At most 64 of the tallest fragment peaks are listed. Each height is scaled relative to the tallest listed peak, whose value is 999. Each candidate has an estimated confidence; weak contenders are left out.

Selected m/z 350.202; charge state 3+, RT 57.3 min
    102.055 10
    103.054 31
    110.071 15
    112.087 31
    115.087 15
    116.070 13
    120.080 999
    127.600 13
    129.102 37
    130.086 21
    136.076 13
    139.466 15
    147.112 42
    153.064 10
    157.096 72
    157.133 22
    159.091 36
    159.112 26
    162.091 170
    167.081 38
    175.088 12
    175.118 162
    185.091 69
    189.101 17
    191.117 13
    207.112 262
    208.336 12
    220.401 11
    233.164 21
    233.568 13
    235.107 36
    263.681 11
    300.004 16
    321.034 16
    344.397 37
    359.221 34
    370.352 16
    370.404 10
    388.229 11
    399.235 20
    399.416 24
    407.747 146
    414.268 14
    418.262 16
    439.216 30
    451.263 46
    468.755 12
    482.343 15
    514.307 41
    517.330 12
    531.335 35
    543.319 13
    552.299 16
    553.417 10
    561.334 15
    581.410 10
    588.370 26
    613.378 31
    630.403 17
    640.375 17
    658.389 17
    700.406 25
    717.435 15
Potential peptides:
#1 FSPSVSLRR (high, 99%)
Elemental formula: C46H77N15O13; Theoretical neutral mass: 1047.5825 Da; Matched intensity: 69%; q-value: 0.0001; Precursor neutral mass: 1047.584 Da; Stretches of unproven order: S6-R8
Matched peaks:
- 112.087: imm(R-NH3)
- 120.080: imm(F)
- 157.096: SP-CO internal
- 167.081: SP-H2O internal
- 175.118: y1
- 185.091: SP internal
- 207.112: a2
- 235.107: b2
- 359.221: y6++
- 399.235: y7-NH3++
- 407.747: y7++
- 451.263: y8++
- 514.307: y4-NH3
- 531.335: y4
- 613.378: y5-NH3
- 630.403: y5
- 640.375: PSVSLR internal
- 700.406: y6-NH3
- 717.435: y6

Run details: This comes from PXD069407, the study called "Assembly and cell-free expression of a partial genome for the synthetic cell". Sample details: material: cell-free expression reaction (PURE system); time: 16 h at 37 °C; extract: tryptic digest. Digest: trypsin. Acquisition was done on Q Exactive.